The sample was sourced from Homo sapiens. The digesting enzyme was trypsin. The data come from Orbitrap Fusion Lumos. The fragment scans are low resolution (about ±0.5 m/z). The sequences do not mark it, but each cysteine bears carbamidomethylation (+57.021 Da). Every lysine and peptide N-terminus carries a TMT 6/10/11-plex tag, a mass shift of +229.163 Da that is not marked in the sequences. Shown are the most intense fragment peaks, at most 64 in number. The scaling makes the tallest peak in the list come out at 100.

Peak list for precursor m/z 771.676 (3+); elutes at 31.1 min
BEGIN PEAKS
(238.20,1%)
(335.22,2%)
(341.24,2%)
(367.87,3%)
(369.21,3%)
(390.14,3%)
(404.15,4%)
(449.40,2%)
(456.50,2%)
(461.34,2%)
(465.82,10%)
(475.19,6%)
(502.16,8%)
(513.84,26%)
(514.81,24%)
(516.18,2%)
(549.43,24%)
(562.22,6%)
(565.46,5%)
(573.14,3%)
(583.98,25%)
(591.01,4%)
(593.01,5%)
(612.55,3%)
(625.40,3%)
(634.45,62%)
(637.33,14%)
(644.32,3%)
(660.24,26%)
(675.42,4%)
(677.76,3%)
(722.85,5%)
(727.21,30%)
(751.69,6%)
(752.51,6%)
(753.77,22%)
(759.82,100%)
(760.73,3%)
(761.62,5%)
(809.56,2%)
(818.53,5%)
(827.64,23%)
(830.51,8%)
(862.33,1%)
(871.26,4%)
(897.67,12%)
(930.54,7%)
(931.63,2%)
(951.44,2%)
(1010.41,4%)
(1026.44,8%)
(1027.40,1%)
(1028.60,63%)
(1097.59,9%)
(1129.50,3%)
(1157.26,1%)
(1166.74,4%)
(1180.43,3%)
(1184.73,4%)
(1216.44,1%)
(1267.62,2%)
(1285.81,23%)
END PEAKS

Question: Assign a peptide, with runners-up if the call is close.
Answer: EMFPYEASTPTGISAS[Phospho]CR
Match probability: 0.98
Other possibilities: nothing close

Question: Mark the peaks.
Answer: y(2) 335.22, y(3)-H3PO4 404.15, y(9)-H3PO4++ 465.82, y(4)-H3PO4 475.19, y(3) 502.16, b(6)++ 513.84, b(7)++ 549.43, y(5)-H3PO4 562.22, y(10)++ 565.46, y(4) 573.14, b(9)-H2O++ 634.45, b(3) 637.33, y(12)++ 644.32, y(5) 660.24, y(6)-H3PO4 675.42, b(13)-H2O++ 818.53, b(13)++ 827.64, b(14)++ 871.26, b(5) or b(15)-H2O++ 897.67, y(9)-H3PO4 930.54, b(6) 1026.44, b(6) isotope 1027.40, y(9) 1028.60, b(7) 1097.59, y(10) 1129.50, b(8) 1184.73, y(11) 1216.44, b(9)-H2O 1267.62, b(9) 1285.81

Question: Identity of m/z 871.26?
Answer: The ion at m/z 871.26 is b(14)++, corresponding to the first 14 residues (EMFPYEASTPTGIS), charge 2+.